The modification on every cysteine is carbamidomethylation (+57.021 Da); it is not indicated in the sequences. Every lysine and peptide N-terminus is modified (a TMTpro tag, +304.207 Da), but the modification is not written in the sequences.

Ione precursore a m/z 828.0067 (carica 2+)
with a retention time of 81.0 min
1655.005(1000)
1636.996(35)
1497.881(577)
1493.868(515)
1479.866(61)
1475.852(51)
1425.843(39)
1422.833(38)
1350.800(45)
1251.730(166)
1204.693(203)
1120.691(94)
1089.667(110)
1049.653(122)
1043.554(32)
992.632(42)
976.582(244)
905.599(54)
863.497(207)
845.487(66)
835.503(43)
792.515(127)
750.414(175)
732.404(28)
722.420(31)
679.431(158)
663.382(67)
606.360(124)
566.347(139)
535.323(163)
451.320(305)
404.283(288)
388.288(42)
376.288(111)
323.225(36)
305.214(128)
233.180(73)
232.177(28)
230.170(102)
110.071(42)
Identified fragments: 1655.005 is parent, 451.320 is y1, 404.283 is b1, 976.582 is b7, 863.497 is b6, 1204.693 is b9, 750.414 is b5, 1251.730 is y9, 535.323 is b2, 679.431 is y3, 566.347 is y2, 305.214 is whole tag, 792.515 is y4, 606.360 is b3, 1049.653 is y7, 376.288 is a1, 1089.667 is b8, 1120.691 is y8, 663.382 is b4, 845.487 is b6-H2O, 905.599 is y5, 835.503 is a6, 992.632 is y6, 722.420 is a5, 732.404 is b5-H2O
Proposed sequence: VMAGSLLLDK
Conf.: secure, 99%
Mods: only the fixed ones; Molecular formula: C62[13C]14H133N13[15N]4O20S; Calculated mass: 1653.9985 Da; Mass error: +0.2 ppm; Intensity explained: 71%; Cleavages seen: 9 of 9; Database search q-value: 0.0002

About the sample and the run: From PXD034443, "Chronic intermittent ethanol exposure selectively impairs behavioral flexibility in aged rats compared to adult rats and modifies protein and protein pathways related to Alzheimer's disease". Source species: Rattus norvegicus. Experimental condition: material: hippocampus; time: aged (70 weeks old at start); tmt mix: ethanol gavage and water gavage rats; fraction: 16. The enzyme used for digestion was trypsin. Instrument for these spectra: Q Exactive HF.